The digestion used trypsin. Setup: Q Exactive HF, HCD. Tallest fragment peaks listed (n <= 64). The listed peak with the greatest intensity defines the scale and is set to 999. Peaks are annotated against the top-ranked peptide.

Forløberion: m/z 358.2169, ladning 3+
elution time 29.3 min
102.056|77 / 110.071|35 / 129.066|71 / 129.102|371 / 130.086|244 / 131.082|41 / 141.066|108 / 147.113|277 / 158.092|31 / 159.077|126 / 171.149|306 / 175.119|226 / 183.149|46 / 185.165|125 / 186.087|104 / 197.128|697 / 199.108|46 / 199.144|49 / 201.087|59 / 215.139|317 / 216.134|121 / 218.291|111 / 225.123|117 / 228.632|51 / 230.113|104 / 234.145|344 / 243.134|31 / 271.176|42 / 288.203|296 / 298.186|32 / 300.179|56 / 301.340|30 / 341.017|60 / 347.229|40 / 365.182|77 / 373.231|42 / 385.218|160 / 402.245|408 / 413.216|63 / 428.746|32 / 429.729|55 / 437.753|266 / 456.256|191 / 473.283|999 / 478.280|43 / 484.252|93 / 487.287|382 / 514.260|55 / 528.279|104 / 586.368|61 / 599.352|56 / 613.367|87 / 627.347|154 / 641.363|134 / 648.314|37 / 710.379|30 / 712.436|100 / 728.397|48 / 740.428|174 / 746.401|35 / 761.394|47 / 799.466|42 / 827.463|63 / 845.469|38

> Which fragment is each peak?
147.113: y1, 234.145: y2, 347.229: y3, 373.231: y6^2, 437.753: y7^2, 487.287: y8^2, 199.144: b2, 129.102: y1-18, 130.086: y1-17, 216.134: y2-18, 428.746: y7-18^2, 478.280: y8-18^2, 171.149: a2, 385.218: int VER, 514.260: int VERE, 528.279: int EREL, 102.056: imm E

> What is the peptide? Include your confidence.
VVERELISK 99%

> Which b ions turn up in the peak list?
b2.

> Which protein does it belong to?
Cullin-3 (Cul3, Q9JLV5), residues 263 to 271; number of other genes with the same peptide: 1.

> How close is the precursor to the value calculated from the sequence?
The calculated m/z comes out at 358.2169, for an error of +0.1 ppm.

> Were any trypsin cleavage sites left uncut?
Uncut after R4; total 1.